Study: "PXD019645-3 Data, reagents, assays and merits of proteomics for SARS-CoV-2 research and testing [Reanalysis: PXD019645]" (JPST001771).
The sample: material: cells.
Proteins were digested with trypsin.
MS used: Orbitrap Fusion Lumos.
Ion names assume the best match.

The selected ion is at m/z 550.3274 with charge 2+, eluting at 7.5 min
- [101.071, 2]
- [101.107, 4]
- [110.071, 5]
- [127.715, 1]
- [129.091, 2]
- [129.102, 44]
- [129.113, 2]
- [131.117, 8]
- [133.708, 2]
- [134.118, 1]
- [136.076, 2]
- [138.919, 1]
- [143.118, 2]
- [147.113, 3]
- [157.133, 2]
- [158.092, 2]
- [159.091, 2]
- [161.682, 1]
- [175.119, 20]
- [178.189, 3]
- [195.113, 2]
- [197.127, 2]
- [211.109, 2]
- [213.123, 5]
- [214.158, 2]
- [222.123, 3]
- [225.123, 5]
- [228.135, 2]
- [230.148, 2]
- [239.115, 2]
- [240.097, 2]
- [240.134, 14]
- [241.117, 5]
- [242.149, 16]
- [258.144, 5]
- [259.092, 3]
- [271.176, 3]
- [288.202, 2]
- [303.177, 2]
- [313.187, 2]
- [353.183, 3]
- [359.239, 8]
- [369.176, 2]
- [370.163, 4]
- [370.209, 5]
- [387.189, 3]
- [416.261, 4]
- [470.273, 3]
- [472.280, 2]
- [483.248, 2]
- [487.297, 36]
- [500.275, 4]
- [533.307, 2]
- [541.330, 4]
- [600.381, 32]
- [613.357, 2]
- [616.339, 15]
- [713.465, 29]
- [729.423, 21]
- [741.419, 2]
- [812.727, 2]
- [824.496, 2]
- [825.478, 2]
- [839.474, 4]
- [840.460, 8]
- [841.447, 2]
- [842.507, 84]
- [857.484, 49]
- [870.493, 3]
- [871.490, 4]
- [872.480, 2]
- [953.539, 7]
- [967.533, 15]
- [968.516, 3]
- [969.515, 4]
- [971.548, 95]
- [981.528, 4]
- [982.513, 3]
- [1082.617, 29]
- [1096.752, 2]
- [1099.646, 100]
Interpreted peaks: [(101.07, "imm(Q)"), (101.11, "a1"), (129.11, "imm(R)"), (158.09, "y1-NH3"), (175.12, "y1"), (230.15, "a2"), (240.13, "b2-H2O"), (241.12, "b2-NH3"), (242.15, "LQ internal"), (258.14, "b2"), (259.09, "EE internal"), (271.18, "y2-NH3"), (288.20, "y2"), (313.19, "LQA internal"), (359.24, "y3"), (369.18, "b3-H2O"), (370.16, "b3-NH3"), (387.19, "b3"), (470.27, "y4-NH3"), (483.25, "b4-NH3"), (487.30, "y4"), (500.28, "b4"), (600.38, "y5"), (613.36, "b5"), (713.47, "y6"), (741.42, "b6"), (824.50, "y7-H2O"), (825.48, "y7-NH3"), (842.51, "y7"), (953.54, "y8-H2O"), (971.55, "y8"), (1099.65, "parent")]
First choice: KEELLQALR 99%
PTMs: none
Elemental formula: C48H86N14O15
Calculated monoisotopic mass: 1098.6397 Da
Mass error: +0.5 ppm
Bond coverage: 8 of 8
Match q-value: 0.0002
Order not shown by the fragments: none